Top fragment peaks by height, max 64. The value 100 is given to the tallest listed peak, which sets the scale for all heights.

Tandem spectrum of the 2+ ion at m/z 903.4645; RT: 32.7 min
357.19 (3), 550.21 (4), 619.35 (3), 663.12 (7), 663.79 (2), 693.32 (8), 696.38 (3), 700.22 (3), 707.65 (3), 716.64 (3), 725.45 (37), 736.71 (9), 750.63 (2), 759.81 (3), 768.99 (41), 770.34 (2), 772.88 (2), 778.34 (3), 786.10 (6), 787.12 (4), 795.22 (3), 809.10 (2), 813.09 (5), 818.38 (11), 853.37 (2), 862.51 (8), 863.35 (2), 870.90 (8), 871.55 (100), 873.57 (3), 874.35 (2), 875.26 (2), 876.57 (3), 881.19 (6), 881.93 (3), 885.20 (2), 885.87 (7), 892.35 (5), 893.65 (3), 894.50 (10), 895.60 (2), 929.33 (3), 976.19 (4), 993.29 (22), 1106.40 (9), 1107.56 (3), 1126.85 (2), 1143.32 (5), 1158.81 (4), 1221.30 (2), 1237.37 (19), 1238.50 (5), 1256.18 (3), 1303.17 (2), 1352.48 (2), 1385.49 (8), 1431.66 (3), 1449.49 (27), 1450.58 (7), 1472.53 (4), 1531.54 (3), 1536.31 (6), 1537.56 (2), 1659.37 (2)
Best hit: GLVSPDMLTNDIQM[Oxidation]KK
Certainty: high
Other possibilities: none
Formula: C76H132N20O26S2
Precursor error: +4.5 ppm
Cleavages seen: 12 of 15
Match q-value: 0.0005
Species: Trichococcus patagoniensis
Stretches of unproven order: G1-L2, Q13-M14
Marked peaks: 550.21 -> y4, 663.12 -> y5, 778.34 -> y6, 892.35 -> y7, 993.29 -> y8, 1106.40 -> y9, 1237.37 -> y10, 619.35 -> y10^2, 1352.48 -> y11, 1449.49 -> y12, 725.45 -> y12^2, 768.99 -> y13^2, 818.38 -> y14^2, 357.19 -> b4, 700.22 -> b7, 813.09 -> b8, 1143.32 -> b11, 1531.54 -> b14, 976.19 -> y8-17, 795.22 -> b8-18, 894.50 -> p-18^2, 1107.56 -> y9+i, 1450.58 -> y12+i

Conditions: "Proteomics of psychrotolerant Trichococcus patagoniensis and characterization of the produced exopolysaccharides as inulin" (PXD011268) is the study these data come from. Organism(s): Trichococcus patagoniensis. The sample: strain: DSM 18806T; material: cells; treatment: growth at 30 °C; extract: French press lysate, in-gel tryptic digest; fraction: gel slice a. Cleavage enzyme: trypsin. The spectra come from LTQ Orbitrap, and fragmentation was by CID. Fragment tolerance: 0.5 m/z.